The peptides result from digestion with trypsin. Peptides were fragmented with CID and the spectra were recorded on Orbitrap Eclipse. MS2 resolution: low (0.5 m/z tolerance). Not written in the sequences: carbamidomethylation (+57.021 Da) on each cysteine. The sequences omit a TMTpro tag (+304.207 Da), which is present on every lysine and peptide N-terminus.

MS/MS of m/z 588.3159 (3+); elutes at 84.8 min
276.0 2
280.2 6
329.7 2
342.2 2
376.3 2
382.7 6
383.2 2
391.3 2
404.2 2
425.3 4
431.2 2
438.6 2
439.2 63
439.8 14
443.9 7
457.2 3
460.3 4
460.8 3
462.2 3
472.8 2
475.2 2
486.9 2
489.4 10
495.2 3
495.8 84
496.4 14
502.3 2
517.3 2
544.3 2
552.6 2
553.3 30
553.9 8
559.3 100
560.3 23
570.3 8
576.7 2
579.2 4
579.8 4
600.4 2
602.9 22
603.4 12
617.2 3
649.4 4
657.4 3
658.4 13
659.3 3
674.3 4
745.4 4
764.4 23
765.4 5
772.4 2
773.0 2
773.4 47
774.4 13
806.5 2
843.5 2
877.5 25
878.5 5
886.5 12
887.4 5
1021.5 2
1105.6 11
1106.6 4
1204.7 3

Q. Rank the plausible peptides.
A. AICDLLDVPATDR
Conf.: 99%
Alternatives: none in contention

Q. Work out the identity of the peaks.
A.
* 280.2 = y5++
* 329.7 = y6++
* 376.3 = b1+
* 439.2 = b5++
* 443.9 = y8++
* 462.2 = y4+
* 489.4 = b2+
* 495.8 = b6++
* 553.3 = b7++
* 559.3 = y5+
* 560.3 = y5+ isotope
* 602.9 = b8++
* 649.4 = b3+
* 658.4 = y6+
* 659.3 = y6+ isotope
* 764.4 = b4+
* 765.4 = b4+ isotope
* 773.4 = y7+
* 774.4 = y7+ isotope
* 877.5 = b5+
* 878.5 = b5+ isotope
* 886.5 = y8+
* 887.4 = y8+ isotope
* 1105.6 = b7+
* 1106.6 = b7+ isotope
* 1204.7 = b8+

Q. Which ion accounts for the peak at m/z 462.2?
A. m/z 462.2 = y4+; the last 4 residues (ATDR), charge 1+.